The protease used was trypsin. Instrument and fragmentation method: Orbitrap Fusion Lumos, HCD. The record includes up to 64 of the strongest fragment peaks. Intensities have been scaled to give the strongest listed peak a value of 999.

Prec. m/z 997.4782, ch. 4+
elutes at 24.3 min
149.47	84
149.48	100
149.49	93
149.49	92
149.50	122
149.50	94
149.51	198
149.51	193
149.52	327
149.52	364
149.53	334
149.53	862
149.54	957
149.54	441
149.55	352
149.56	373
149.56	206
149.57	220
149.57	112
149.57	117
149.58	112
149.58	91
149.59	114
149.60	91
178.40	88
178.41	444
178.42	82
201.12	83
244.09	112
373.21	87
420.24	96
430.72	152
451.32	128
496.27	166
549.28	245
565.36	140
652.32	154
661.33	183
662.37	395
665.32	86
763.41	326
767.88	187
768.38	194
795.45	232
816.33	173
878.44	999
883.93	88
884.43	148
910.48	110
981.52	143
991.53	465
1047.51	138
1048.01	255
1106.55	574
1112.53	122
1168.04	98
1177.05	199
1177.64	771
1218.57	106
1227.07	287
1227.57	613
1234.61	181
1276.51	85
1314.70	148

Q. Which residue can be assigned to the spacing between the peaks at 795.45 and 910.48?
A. That is a gap of 115.03, so it matches aspartate (D) (residue mass 115.03).

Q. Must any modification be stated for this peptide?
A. Yes, specifically a TMTpro tag on the N-terminus and a TMTpro tag on K30.

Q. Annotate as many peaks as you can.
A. b1 at 420.24, y1 at 451.32, b2 at 549.28, y2 at 565.36, b3 at 662.37, b4 at 763.41, y4 at 795.45, b5 at 878.44, y13++ at 883.93, y13++ 13C at 884.43, y5 at 910.48, y6 at 981.52, b6 at 991.53, y16++ at 1047.51, y16++ 13C at 1048.01, b7 at 1106.55, y18-NH3++ at 1168.04, y8 at 1177.64, y19-NH3++ at 1218.57, y19++ at 1227.07, y19++ 13C at 1227.57, b8 at 1234.61, y9 at 1314.70

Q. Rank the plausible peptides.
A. {"(+304.21)-DELTDLDQSNVTEETPEGEEHHPVADTENK(+304.21)": "near certain"}

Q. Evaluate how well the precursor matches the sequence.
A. We calculate m/z 997.4772, so the error is +1.0 ppm.